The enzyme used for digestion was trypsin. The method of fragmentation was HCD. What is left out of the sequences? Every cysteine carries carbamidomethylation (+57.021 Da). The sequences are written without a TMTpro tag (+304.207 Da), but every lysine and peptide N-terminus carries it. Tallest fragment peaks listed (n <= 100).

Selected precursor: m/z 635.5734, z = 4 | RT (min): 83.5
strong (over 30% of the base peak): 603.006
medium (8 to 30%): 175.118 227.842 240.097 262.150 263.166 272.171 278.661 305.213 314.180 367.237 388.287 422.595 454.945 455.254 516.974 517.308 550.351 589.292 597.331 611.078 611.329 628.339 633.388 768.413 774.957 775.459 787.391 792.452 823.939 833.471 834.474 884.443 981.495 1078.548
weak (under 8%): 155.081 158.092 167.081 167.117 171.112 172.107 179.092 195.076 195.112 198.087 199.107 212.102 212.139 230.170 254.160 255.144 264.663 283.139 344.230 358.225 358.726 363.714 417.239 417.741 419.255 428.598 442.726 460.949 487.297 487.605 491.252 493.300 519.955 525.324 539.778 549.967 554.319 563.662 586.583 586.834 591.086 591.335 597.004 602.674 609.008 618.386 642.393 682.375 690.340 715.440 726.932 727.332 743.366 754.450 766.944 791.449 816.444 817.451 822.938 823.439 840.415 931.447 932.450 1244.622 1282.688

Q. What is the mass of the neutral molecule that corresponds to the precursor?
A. (m/z − 1.00728) × 4 = 2538.264 Da.

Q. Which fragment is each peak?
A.
* 1078.548 = y10
* 787.391 = y7
* 884.443 = y8
* 589.292 = y5
* 175.118 = y1
* 305.213 = cleaved tag
* 550.351 = b4-H3PO4^2
* 981.495 = y9
* 262.150 = y2
* 611.329 = p-H3PO4^4+i
* 611.078 = p-H3PO4^4
* 682.375 = b6-H3PO4^2
* 442.726 = y8^2
* 539.778 = y10^2
* 491.252 = y9^2
* 158.092 = y1-NH3
* 344.230 = b3^3
* 690.340 = y6
* 1244.622 = y12-H3PO4

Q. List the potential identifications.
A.
- RKHS[+79.9663]PS[+79.9663]PPPPTPTESR | 0.99

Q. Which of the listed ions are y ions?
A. y1, y2, y5, y6, y7, y8, y9 and y10.